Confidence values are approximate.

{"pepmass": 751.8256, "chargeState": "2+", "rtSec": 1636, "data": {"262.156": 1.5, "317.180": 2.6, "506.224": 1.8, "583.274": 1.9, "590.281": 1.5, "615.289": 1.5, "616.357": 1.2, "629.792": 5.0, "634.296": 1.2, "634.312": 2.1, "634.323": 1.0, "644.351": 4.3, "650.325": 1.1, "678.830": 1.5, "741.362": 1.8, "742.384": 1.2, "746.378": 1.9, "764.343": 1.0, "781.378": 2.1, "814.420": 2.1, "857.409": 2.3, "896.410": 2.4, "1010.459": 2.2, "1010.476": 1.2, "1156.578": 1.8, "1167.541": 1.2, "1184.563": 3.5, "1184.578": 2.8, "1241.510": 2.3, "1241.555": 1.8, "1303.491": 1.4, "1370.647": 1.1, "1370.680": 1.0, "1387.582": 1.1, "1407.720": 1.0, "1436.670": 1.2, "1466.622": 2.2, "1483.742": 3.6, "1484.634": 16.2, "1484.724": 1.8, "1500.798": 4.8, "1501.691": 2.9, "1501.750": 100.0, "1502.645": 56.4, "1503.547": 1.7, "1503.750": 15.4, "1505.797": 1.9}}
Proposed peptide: EDTFNDFKEN[+0.9840]SR
Assignment confidence: fairly high
Modifications: deamidation on N10
Elemental formula: C63H91N17O26
Explained intensity: 29%
Cleavages seen: 7 of 11
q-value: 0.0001
Order not fixed by the main ion series: E1-D2, T3-F4, E9-N10, S11-R12
Interpreted peaks: 262.156 y2 | 506.224 y4 | 629.792 y10^2 | 634.312 y5 | 764.343 y6-NH3 | 781.378 y6 | 896.410 y7 | 1010.459 y8 | 1241.510 b10 | 1241.555 y10-NH3 | 1502.645 precursor

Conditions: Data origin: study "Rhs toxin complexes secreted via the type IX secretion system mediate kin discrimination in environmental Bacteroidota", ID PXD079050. Sample: Chryseobacterium nematophagum. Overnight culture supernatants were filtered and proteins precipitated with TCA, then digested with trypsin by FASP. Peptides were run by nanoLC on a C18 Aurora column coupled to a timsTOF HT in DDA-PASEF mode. Sample details: material: culture supernatant (secreted proteins); genotype: wild type; time: overnight culture; extract: TCA precipitation. Proteins were digested with trypsin. MS instrument: timsTOF HT.